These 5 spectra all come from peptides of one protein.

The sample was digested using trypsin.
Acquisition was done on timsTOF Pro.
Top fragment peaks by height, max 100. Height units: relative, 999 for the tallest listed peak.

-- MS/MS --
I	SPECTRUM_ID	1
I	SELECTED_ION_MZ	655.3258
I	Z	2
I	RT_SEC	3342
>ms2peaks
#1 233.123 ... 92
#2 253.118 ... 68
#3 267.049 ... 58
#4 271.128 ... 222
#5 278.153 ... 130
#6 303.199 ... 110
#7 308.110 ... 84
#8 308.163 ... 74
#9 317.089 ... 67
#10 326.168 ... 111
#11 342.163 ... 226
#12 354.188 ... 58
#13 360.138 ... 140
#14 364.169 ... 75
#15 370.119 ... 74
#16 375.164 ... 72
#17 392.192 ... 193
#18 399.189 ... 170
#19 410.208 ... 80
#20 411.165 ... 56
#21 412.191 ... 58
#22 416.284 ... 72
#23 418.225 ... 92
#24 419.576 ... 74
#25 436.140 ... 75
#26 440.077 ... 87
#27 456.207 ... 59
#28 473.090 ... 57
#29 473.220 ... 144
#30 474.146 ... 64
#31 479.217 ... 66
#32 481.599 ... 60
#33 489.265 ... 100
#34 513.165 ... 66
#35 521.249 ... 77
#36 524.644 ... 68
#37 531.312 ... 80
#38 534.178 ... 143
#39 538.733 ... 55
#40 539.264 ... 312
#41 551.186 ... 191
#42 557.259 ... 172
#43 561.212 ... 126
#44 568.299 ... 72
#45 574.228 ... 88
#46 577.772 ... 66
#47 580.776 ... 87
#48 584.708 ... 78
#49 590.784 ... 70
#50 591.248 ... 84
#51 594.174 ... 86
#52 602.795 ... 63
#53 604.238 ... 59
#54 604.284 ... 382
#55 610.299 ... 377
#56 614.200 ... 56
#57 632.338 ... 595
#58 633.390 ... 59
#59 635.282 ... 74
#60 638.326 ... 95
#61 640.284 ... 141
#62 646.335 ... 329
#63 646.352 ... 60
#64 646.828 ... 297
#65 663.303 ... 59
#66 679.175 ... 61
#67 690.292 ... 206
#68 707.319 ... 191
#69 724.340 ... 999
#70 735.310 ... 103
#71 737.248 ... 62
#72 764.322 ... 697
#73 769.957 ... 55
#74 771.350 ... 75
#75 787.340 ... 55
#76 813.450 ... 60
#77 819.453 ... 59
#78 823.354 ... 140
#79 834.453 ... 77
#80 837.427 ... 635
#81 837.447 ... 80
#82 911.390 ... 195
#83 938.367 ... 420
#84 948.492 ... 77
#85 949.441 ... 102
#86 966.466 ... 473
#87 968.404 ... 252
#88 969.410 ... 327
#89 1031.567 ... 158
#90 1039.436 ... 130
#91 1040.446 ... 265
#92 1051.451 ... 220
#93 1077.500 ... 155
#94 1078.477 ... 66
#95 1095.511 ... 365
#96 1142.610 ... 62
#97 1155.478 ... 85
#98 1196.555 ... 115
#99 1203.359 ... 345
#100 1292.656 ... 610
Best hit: LTEELNAFNMK
P(correct): 99%
Peak assignments:
y(2) 278.153
b(3)-H2O 326.168
internal TEE 360.138
y(3)-NH3 375.164
y(3) 392.192
b(4) 473.220
y(4)-H2O 521.249
y(4) 539.264
b(5)-H2O 568.299
y(5) 610.299
y(6)-NH3 707.319
y(6) 724.340
y(7) 837.427
y(8)-NH3 949.441
y(8) 966.466
y(9)-H2O 1077.500
y(9)-NH3 1078.477
y(9) 1095.511
y(10) 1196.555

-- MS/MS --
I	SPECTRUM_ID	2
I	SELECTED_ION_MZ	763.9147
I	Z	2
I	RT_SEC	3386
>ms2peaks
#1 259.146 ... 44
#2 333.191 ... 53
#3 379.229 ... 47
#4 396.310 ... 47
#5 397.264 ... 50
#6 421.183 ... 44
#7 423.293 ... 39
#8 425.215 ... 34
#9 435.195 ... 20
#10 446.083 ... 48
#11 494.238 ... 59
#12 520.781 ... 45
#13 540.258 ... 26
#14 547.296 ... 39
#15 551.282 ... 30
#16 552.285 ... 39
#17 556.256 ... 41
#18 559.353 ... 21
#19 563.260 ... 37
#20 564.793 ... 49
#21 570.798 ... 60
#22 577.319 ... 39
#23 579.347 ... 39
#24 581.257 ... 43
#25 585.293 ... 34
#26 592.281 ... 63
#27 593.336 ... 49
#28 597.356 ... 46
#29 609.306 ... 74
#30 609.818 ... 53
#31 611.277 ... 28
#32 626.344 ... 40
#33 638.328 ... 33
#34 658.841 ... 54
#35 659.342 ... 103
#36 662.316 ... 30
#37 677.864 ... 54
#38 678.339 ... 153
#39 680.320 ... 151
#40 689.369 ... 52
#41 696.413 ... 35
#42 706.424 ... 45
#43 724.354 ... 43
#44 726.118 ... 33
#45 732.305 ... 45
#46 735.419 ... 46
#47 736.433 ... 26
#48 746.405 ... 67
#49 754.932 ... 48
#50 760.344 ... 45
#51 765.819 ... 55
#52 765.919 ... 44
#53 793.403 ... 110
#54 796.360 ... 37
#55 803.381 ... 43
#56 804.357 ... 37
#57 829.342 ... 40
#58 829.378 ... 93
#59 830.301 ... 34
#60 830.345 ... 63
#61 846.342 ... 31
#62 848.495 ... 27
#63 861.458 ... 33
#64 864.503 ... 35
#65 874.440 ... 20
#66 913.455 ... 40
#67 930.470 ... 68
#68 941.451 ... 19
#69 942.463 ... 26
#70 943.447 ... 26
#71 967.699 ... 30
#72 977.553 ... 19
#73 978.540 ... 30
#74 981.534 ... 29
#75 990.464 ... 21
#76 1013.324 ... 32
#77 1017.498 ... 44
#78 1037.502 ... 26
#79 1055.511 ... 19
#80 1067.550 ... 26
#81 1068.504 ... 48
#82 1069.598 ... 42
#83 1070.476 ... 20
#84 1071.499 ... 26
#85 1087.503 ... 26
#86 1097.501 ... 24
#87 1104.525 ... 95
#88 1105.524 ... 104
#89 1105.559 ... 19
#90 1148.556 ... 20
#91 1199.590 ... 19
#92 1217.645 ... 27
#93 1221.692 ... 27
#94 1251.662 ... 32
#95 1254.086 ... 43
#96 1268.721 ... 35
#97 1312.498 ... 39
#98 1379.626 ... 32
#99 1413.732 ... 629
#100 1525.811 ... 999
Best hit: LPVISSHIEGFAEK
P(correct): 99%
Peak assignments:
b(4) 423.293
internal ISSH 425.215
y(5) 551.282
b(6)-H2O 579.347
b(6) 597.356
y(11)++ 609.306
b(12)++ 626.344
y(12)++ 658.841
y(6)-H2O 662.316
y(6) 680.320
y(7) 793.403
y(8) 930.470
y(9) 1017.498
y(10)-NH3 1087.503
y(10) 1104.525
y(10) M+1 1105.524
y(11)-H2O 1199.590
b(12) 1251.662
y(13) 1413.732

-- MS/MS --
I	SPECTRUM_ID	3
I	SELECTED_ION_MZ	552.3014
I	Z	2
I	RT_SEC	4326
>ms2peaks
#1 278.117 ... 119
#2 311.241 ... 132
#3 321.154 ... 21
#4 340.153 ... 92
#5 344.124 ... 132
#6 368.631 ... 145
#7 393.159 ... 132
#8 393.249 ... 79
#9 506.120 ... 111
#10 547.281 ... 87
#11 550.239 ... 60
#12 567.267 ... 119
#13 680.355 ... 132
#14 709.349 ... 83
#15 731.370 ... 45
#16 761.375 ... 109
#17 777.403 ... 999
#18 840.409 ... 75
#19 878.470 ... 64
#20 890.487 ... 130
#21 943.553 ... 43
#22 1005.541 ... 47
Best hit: VNIPIFNMR
P(correct): 99%
Peak assignments:
internal FNM 393.159
y(4)-NH3 550.239
y(4) 567.267
y(5) 680.355
y(6) 777.403
y(7) 890.487

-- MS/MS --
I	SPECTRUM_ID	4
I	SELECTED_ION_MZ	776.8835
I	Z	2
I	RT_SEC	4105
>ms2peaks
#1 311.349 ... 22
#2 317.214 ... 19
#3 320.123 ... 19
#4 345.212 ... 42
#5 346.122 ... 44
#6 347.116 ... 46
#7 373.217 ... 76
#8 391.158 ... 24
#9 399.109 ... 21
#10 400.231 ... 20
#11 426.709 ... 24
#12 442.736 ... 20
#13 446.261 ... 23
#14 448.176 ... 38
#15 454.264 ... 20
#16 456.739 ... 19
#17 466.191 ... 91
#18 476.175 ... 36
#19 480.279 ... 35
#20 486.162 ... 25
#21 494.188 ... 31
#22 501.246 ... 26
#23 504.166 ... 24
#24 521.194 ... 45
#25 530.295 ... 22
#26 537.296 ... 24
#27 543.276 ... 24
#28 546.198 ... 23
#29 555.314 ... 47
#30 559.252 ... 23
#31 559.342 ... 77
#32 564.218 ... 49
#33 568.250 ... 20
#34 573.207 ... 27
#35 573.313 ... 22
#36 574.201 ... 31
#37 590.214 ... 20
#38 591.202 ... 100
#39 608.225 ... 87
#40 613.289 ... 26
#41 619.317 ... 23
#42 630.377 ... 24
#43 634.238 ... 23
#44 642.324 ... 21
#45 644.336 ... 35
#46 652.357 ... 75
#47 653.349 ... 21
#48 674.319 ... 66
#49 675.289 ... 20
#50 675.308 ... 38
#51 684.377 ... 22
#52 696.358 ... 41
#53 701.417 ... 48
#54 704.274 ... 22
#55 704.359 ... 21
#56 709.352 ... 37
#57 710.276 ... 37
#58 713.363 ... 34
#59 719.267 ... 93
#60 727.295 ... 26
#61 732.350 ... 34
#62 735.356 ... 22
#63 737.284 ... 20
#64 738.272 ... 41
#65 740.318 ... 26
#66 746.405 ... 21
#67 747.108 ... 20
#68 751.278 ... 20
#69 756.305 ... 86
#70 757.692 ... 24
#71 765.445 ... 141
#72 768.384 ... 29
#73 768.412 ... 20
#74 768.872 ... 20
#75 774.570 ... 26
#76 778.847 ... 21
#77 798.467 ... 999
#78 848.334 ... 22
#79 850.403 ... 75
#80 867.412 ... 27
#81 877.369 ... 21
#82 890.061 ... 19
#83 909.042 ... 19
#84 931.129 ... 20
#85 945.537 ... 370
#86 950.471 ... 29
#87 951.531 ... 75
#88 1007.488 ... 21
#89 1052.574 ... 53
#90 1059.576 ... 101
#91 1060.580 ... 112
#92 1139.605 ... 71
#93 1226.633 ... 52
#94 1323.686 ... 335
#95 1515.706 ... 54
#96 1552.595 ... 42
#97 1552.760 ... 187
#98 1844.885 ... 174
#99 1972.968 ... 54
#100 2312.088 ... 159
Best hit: SSGDFNFPAALTTPK
P(correct): 99%
Peak assignments:
internal GDF 320.123
y(3) 345.212
b(4) 347.116
y(4) 446.261
internal PAALT 454.264
a(5) 466.191
b(5)-H2O 476.175
b(5) 494.188
y(10)++ 530.295
internal PAALTT 555.314
y(5) 559.342
b(6)-H2O 590.214
b(6)-NH3 591.202
b(6) 608.225
y(6) 630.377
y(7) 701.417
b(7)-H2O 737.284
b(7)-NH3 738.272
y(8) 798.467
y(9) 945.537
y(10) 1059.576
y(10) M+1 1060.580
parent 1552.760

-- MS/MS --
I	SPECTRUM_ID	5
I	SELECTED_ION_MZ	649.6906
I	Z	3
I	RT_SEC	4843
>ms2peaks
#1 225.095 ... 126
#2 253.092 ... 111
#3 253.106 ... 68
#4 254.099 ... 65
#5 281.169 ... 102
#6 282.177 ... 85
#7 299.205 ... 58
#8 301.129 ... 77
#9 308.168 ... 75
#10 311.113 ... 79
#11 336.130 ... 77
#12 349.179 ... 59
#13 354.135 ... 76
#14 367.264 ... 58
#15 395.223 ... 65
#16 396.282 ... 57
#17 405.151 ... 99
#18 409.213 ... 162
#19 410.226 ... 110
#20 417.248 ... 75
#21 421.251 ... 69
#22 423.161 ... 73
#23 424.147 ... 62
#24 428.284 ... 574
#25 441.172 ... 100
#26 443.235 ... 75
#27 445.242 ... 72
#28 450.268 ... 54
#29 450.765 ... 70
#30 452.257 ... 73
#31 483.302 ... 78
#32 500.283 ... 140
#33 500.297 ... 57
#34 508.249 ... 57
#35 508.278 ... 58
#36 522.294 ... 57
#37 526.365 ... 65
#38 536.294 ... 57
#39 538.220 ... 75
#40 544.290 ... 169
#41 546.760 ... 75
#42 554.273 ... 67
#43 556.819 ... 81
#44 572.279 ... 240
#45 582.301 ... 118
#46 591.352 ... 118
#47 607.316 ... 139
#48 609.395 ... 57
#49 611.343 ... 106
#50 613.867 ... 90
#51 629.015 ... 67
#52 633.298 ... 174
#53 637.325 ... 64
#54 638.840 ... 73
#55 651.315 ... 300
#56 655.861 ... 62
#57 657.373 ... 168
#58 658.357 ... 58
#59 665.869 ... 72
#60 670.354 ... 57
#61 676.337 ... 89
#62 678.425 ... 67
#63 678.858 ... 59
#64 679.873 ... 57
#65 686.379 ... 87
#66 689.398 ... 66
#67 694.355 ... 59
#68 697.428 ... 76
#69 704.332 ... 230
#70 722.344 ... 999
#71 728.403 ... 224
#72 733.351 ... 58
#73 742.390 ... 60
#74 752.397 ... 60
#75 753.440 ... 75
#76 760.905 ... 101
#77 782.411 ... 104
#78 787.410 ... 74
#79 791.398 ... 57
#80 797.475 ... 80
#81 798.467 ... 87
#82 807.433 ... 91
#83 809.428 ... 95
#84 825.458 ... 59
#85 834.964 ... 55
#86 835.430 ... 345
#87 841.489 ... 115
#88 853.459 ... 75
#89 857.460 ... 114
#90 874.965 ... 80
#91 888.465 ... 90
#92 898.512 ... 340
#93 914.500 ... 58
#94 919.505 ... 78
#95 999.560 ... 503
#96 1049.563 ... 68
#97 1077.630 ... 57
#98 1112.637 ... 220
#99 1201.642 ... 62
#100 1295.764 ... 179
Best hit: DHTSPLALITGLHYPLAK
P(correct): 99%
Peak assignments:
a(2) 225.095
b(2) 253.092
internal HY 301.129
b(3)-H2O 336.130
b(3) 354.135
b(8)-H2O++ 409.213
y(7)++ 421.251
b(4)-H2O 423.161
y(4) 428.284
b(4) 441.172
internal YPLA 445.242
y(9)++ 500.283
b(5) 538.220
y(10)++ 556.819
y(5) 591.352
internal PLALIT 609.395
b(6)-H2O 633.298
b(6) 651.315
b(13)++ 678.858
b(7)-H2O 704.332
b(7) 722.344
y(6) 728.403
y(15)++ 797.475
a(8) 807.433
b(8) 835.430
y(7) 841.489
y(8) 898.512
y(9) 999.560
b(10) 1049.563
y(10) 1112.637
b(12)-H2O 1201.642

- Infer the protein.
  LOW QUALITY PROTEIN: apolipoprotein Bb, tandem duplicate 1 (apobb.1, A0A6P6RLQ1, Carassius auratus).